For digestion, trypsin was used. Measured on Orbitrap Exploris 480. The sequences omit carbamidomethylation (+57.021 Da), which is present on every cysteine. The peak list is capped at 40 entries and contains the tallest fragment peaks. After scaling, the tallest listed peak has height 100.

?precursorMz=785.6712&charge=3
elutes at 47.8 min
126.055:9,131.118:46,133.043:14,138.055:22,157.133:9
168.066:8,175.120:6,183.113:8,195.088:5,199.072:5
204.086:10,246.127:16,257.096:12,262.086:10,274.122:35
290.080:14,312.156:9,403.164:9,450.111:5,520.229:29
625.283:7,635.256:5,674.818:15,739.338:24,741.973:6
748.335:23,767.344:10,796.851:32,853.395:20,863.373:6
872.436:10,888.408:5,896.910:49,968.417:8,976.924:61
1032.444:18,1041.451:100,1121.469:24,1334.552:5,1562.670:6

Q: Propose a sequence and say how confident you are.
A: LCECSIDEVRTEDLDANCR (very strong)

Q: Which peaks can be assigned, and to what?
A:
1041.451 → y17^2
976.924 → y16^2
896.910 → y15^2
274.122 → b2
796.851 → y13^2
520.229 → y4
739.338 → y12^2
1121.469 → y18^2
748.335 → y6
853.395 → y14^2
1032.444 → y17-18^2
246.127 → a2
674.818 → y11^2
133.043 → imm C(cam)
290.080 → internal CE
262.086 → internal CE-28
403.164 → b3
968.417 → y16-17^2
625.283 → y10^2
175.120 → y1
863.373 → y7
450.111 → internal CEC
635.256 → y5

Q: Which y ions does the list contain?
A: y1, y4, y5, y6, y7, y10, y11, y12, y13, y14, y15, y16, y17 and y18.

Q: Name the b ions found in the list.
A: b2 and b3.

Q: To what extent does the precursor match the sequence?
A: Against the calculated m/z of 785.6718, the error is -0.8 ppm.